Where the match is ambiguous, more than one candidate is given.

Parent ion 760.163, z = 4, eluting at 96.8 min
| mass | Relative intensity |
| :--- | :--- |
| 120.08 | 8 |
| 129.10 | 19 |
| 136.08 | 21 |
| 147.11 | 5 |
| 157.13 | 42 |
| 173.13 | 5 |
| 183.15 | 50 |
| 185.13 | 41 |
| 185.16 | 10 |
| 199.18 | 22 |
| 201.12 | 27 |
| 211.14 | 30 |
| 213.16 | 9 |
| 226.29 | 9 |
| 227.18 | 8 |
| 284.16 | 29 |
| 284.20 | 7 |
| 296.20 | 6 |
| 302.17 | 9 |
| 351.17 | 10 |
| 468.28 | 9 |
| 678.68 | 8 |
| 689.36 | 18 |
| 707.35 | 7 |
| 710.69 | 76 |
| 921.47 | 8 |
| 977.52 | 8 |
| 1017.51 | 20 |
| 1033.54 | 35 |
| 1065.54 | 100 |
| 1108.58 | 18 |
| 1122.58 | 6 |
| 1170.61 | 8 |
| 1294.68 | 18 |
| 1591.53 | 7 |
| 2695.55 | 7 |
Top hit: AIVTTVIPIPPEEEKELKETLQEVM(ox)GK
Probability correct: 0.90
Chemical formula: C135H229N31O45S | Bond coverage: 7 of 26 | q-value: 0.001 | Protein's organism: Solanum lycopersicum | Measured neutral mass: 3036.623 Da | Residues whose order the peaks leave open: A1-I2, T4-I7, P8-I9, P10-E19, T20-V24, M25-G26
Ions assigned: 129.10 y1-H2O | 147.11 y1 | 157.13 a2 | 173.13 internal-VT-CO | 183.15 internal-IP-CO | 185.13 b2 | 185.16 internal-IV-CO | 201.12 internal-VT | 211.14 internal-IP | 213.16 internal-IV | 284.16 internal-VTT-H2O | 284.20 b3 | 302.17 internal-VTT | 351.17 y3 | 468.28 b5-H2O | 710.69 y18^3 | 921.47 y8 | 1065.54 y18^2 | 1170.61 y20^2

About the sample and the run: Source species: Solanum lycopersicum. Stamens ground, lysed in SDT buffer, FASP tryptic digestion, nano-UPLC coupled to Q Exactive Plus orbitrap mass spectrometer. For digestion, trypsin was used.